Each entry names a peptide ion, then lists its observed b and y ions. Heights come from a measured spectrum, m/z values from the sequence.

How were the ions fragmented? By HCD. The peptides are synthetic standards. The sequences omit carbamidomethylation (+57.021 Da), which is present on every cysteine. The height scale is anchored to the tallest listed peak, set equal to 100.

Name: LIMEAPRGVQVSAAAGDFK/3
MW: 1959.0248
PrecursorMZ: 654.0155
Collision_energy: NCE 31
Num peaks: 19
147.113 8 y1+
227.175 29 b2+
294.181 19 y2+
358.216 2 b3+
409.208 2 y3+
466.230 6 y4+
487.258 2 b4+
537.267 7 y5+
558.296 1 b5+
608.304 8 y6+
679.341 6 y7+
701.875 16 y14++
737.394 25 y15++
747.909 7 b15++
766.373 13 y8+
801.915 32 y16++
865.441 4 y9+
867.436 100 y17++
923.978 8 y18++

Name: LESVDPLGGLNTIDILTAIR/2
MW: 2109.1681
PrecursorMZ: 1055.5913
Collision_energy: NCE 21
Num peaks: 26
175.119 29 y1+
243.134 9 b2+
288.203 11 y2+
330.166 9 b3+
359.240 20 y3+
429.234 6 b4+
460.288 25 y4+
544.261 57 b5+
573.372 20 y5+
686.456 11 y6+
754.398 24 b7+
783.964 100 y15++
801.483 24 y7+
811.420 14 b8+
841.478 34 y16++
868.441 7 b9+
891.012 11 y17++
934.528 24 y18++
981.525 13 b10+
1015.615 12 y9+
1129.658 24 y10+
1242.742 9 y11+
1299.763 19 y12+
1356.785 44 y13+
1566.921 48 y15+
1681.948 14 y16+

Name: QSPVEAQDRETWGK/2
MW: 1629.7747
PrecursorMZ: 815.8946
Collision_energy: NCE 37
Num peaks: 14
147.113 29 y1+
204.134 67 y2+
216.098 20 b2+
390.214 27 y3+
491.261 15 y4+
610.289 20 y10++
708.349 45 y12++
776.405 53 y6+
891.432 24 y7+
1019.490 34 y8+
1090.528 100 y9+
1219.570 100 y10+
1318.639 39 y11+
1415.691 95 y12+

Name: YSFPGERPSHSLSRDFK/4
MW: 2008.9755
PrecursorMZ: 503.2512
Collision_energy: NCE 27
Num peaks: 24
147.113 3 y1+
251.103 11 b2+
294.181 16 y2+
383.216 1 y6++
386.849 1 b10+++
398.171 1 b3+
426.732 2 y7++
443.906 1 y11+++
467.725 1 b8++
495.262 1 y8++
505.927 4 y13+++
538.278 100 y14+++
565.309 1 y4+
572.941 3 b15+++
579.770 1 b10++
587.301 49 y15+++
587.304 49 y10++
616.311 27 y16+++
652.341 2 y5+
665.355 1 y11++
758.387 7 y13++
765.425 2 y6+
806.913 29 y14++
852.457 2 y7+

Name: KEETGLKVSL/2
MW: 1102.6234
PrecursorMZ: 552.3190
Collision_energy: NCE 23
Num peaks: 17
132.102 9 y1+
219.134 70 y2+
258.145 10 b2+
318.202 20 y3+
387.187 15 b3+
393.721 8 b7++
443.256 100 b8++
446.297 19 y4+
486.772 79 b9++
488.235 6 b4+
616.403 16 y6+
658.341 42 b6+
717.451 21 y7+
786.436 58 b7+
846.493 52 y8+
885.504 59 b8+
975.536 87 y9+

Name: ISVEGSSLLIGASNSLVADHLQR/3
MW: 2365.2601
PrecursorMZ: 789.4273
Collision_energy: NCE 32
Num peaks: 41
175.119 12 y1+
201.123 100 b2+
277.164 1 y4++
300.192 25 b3+
303.178 12 y2+
370.196 2 y6++
416.262 9 y3+
419.730 3 y7++
429.234 6 b4+
476.272 2 y8++
486.256 4 b5+
519.788 3 y9++
553.320 44 y4+
573.288 6 b6+
576.810 3 y10++
620.326 8 y11++
655.844 6 y12++
660.320 1 b7+
668.347 21 y5+
684.355 34 y13++
739.385 43 y6+
740.897 28 y14++
773.404 3 b8+
797.439 19 y15++
838.453 31 y7+
853.981 6 y16++
886.488 2 b9+
897.497 4 y17++
941.013 4 y18++
951.537 14 y8+
969.524 12 y19++
1034.045 8 y20++
1038.569 15 y9+
1083.579 6 y21++
1152.612 11 y10+
1239.644 23 y11+
1310.681 12 y12+
1367.703 59 y13+
1480.787 21 y14+
1593.871 7 y15+
1706.955 1 y16+

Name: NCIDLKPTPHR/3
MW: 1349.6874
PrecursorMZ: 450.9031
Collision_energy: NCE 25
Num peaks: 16
175.119 7 y1+
205.119 2 y3++
275.081 38 b2+
304.169 22 y5++
312.178 2 y2+
368.217 11 y6++
388.165 8 b3+
409.231 39 y3+
424.759 23 y7++
482.272 60 y8++
503.192 14 b4+
510.278 7 y4+
538.814 96 y9++
607.331 100 y5+
618.830 29 y10++
735.426 3 y6+

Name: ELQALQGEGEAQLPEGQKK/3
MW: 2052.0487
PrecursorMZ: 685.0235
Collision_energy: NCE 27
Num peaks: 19
147.113 16 y1+
243.134 11 b2+
275.208 2 y2+
343.695 13 y6++
371.193 14 b3+
442.230 10 b4+
460.288 6 y4+
499.785 6 y9++
555.314 7 b5+
592.817 14 y11++
685.849 94 y13++
749.878 70 y14++
799.467 11 y7+
806.420 84 y15++
841.939 100 y16++
905.968 45 y17++
926.458 9 b9+
998.563 9 y9+
1184.627 7 y11+

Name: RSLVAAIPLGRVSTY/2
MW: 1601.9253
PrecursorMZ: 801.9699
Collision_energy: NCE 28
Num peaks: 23
182.081 13 y1+
244.140 8 b2+
283.129 9 y2+
356.229 3 b7++
357.224 4 b3+
370.161 3 y3+
456.293 8 b4+
527.330 8 b5+
567.859 42 b11++
598.367 10 b6+
617.393 13 b12++
660.909 10 b13++
711.433 100 b14++
711.451 100 b7+
892.489 36 y8+
921.588 9 b9+
978.609 5 b10+
1005.573 7 y9+
1076.610 7 y10+
1147.647 13 y11+
1246.715 4 y12+
1359.799 6 y13+
1446.832 20 y14+

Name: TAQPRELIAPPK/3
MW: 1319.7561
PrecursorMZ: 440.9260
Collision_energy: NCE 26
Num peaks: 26
147.113 3 y1+
171.113 1 y3++
173.092 24 b2+
206.631 1 y4++
244.166 12 y2+
277.656 1 b5++
301.151 3 b3+
341.218 55 y3+
342.177 1 b6++
398.719 2 b7++
412.255 15 y4+
455.261 1 b8++
462.287 1 y8++
490.780 1 b9++
510.814 100 y9++
525.340 3 y5+
554.305 1 b5+
574.843 86 y10++
610.362 46 y11++
638.424 1 y6+
683.347 3 b6+
767.466 1 y7+
796.431 6 b7+
909.515 2 b8+
980.552 2 b9+
1020.620 1 y9+

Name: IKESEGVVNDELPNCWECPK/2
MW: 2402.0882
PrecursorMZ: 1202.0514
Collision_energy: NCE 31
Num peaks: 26
147.113 5 y1+
242.186 12 b2+
244.166 30 y2+
371.229 13 b3+
404.196 28 y3+
458.261 5 b4+
533.239 13 y4+
587.304 10 b5+
644.325 4 b6+
719.318 13 y5+
743.393 21 b7+
842.462 16 b8+
879.349 8 y6+
956.505 6 b9+
993.392 6 y7+
1071.532 9 b10+
1090.444 100 y8+
1145.509 4 y19++
1200.574 7 b11+
1203.529 15 y9+
1313.658 18 b12+
1332.571 12 y10+
1447.598 11 y11+
1561.641 20 y12+
1660.709 18 y13+
1816.799 7 y15+

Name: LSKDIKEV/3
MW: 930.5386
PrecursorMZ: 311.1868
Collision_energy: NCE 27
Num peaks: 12
118.086 28 y1+
201.123 9 b2+
247.129 3 y2+
329.218 6 b3+
366.219 20 y6++
375.224 48 y3+
409.735 100 y7++
444.245 32 b4+
488.308 17 y4+
557.329 16 b5+
603.335 66 y5+
731.430 5 y6+

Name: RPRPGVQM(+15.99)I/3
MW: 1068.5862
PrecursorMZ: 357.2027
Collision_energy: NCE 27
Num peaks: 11
132.102 4 y1+
205.635 2 b3++
254.161 1 b2+
279.137 1 y2+
282.672 3 b5++
332.206 31 b6++
396.235 100 b7++
410.262 1 b3+
469.753 16 b8++
663.405 1 b6+
791.464 1 b7+

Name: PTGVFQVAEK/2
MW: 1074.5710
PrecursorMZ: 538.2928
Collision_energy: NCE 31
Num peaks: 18
147.113 35 y1+
199.108 56 b2+
256.129 23 b3+
276.155 12 y2+
347.193 25 y3+
355.198 22 b4+
439.243 4 y8++
446.261 14 y4+
489.766 6 y9++
502.266 8 b5+
574.320 13 y5+
630.325 11 b6+
721.388 61 y6+
729.393 10 b7+
800.430 8 b8+
820.456 12 y7+
877.478 100 y8+
978.525 100 y9+